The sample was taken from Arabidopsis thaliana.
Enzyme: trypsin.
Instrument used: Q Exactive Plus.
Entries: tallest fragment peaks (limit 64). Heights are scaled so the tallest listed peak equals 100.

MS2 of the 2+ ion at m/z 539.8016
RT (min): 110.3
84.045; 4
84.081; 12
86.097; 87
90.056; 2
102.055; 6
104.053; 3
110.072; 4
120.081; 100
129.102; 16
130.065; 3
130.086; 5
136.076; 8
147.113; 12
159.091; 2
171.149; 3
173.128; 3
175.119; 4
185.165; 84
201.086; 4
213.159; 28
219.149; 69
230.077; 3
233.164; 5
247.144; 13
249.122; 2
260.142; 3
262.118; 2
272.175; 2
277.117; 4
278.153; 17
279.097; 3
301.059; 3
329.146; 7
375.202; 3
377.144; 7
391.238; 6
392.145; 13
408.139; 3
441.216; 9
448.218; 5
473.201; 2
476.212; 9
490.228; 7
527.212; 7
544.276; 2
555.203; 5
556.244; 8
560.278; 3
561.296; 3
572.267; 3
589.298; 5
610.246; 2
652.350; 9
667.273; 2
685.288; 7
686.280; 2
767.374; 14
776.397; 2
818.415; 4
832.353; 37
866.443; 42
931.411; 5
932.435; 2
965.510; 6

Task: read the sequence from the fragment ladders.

The precursor appears at m/z 539.8016 with charge 2+; its neutral mass is 1077.589 Da.

y series | from C-terminus | start H2O + H+ (19.018):
y1 147.113: +128.095 = K
y2 278.153: +131.040 = M
y3 391.238: +113.085 = L/I
y5 652.350: +261.112 = a gap (could be F + N, in either order)
y6 767.374: +115.024 = D
y7 866.443: +99.069 = V
y8 965.510: +99.067 = V
Final y -> MH+: 113.09 = L/I

Reading, N- to C-terminus: LVVD{261.112}LMK (unresolved stretches are given as masses). Mass does not tell L from I, so L stands for either.

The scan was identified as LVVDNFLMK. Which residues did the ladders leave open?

NF weighs 261.111, for the gap of 261.112.
The whole peptide comes to 1077.589 Da, against 1077.589 measured.

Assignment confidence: 99%
Peaks accounted for:
  84.081 K-NH3 immonium
  86.097 L/I immonium
  104.053 M immonium
  120.081 F immonium
  129.102 y1-H2O
  130.086 y1-NH3
  147.113 y1
  185.165 a2
  213.159 b2
  230.077 DN internal
  260.142 y2-H2O
  262.118 NF internal
  278.153 y2
  329.146 VDN internal
  375.202 NFL internal
  377.144 DNF internal
  391.238 y3
  476.212 VDNF internal
  490.228 DNFL internal
  652.350 y5
  767.374 y6
  866.443 y7
  965.510 y8